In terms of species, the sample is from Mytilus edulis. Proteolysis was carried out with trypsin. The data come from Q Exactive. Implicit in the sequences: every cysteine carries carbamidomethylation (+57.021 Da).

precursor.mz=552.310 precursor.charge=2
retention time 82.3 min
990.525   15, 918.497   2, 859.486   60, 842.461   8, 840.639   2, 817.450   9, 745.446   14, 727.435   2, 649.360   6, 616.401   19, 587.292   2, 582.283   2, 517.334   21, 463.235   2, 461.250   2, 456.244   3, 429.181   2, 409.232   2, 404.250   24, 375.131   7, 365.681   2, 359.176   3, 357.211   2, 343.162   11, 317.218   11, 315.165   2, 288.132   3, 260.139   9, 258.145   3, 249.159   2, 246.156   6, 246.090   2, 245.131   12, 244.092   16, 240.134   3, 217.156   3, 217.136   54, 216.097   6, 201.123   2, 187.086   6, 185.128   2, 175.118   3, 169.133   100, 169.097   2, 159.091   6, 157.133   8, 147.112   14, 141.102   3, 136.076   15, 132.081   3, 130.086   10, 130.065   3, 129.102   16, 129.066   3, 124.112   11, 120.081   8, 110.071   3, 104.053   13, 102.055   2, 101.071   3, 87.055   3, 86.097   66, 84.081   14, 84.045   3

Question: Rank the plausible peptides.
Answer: LMNEVLSGIK (confidence 99%)

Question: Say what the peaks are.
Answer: 84.045 -> immonium E-H2O, 84.081 -> immonium K-NH3, 86.097 -> immonium L/I, 87.055 -> immonium N, 102.055 -> immonium E, 104.053 -> immonium M, 129.102 -> y1-H2O, 130.086 -> y1-NH3, 147.112 -> y1, 201.123 -> LS internal, 216.097 -> NE-CO internal, 217.136 -> a2, 240.134 -> LSG-H2O internal, 244.092 -> NE internal, 245.131 -> b2, 246.090 -> MN internal, 258.145 -> LSG internal, 317.218 -> y3, 343.162 -> NEV internal, 357.211 -> VLSG internal, 359.176 -> b3, 375.131 -> MNE internal, 404.250 -> y4, 456.244 -> NEVL internal, 517.334 -> y5, 587.292 -> b5, 616.401 -> y6, 727.435 -> y7-H2O, 745.446 -> y7, 842.461 -> y8-NH3, 859.486 -> y8, 990.525 -> y9